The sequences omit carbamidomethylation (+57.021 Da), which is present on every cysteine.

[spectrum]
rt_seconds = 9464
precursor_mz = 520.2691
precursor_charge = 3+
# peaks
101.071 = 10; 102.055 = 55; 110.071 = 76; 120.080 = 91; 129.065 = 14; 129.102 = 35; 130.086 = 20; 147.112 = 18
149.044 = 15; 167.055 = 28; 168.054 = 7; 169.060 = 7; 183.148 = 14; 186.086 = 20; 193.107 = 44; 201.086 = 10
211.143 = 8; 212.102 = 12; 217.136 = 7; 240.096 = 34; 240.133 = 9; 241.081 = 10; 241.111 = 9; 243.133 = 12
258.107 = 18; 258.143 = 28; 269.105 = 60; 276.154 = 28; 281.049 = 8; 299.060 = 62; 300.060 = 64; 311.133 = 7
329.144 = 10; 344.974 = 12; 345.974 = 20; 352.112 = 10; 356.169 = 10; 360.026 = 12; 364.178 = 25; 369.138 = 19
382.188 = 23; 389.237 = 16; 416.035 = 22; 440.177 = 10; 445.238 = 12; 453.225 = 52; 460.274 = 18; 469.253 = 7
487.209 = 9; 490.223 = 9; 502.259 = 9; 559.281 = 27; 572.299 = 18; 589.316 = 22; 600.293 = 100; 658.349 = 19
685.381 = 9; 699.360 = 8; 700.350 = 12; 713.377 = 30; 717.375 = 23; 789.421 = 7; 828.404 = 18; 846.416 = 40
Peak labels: y1 +K = 147.112 | y2 +E = 276.154 | y3 +I = 389.237 | y4 +A = 460.274 | y5 +E = 589.316 | y6 +Q = 717.375 | y7 +E = 846.416 | b2 +HM = 269.105 | b3 +I = 382.188 | b4 +A = 453.225 | b5 +F = 600.293 | b6 +I = 713.377 | y1-H2O = 129.102 | y1-NH3 = 130.086 | y2-H2O = 258.143 | y6-H2O = 699.360 | y6-NH3 = 700.350 | y7-H2O = 828.404 | b3-H2O = 364.178 | a2 = 241.111 | a5 = 572.299 | a6 = 685.381 | internal-EA = 201.086 | internal-EQ-H2O = 240.096 | internal-IE = 243.133 | internal-EQ = 258.107 | internal-QEA-H2O = 311.133 | internal-QEA = 329.144 | imm(Q) = 101.071 | imm(E) = 102.055 | imm(H) = 110.071 | imm(F) = 120.080
ID: HMIAFIEQEAIEK
Conf.: 0.99
Modified residues: none | Molecular formula: C70H111N17O21S | Monoisotopic mass: 1557.7861 Da | Precursor mass error: -0.4 ppm | Backbone bonds with an ion: 11 of 12 | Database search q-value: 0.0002 | Taxon: Brugia malayi | Precursor neutral mass: 1557.785 Da

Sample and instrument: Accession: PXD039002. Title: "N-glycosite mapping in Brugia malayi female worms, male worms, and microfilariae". Sample species: Brugia malayi. Recorded for this sample: material: whole worms; time: adult male; treatment: PNGase F deglycosylation in 18O water; extract: total tryptic peptides (no enrichment). The proteins underwent trypsin digestion. These spectra were measured on Q Exactive.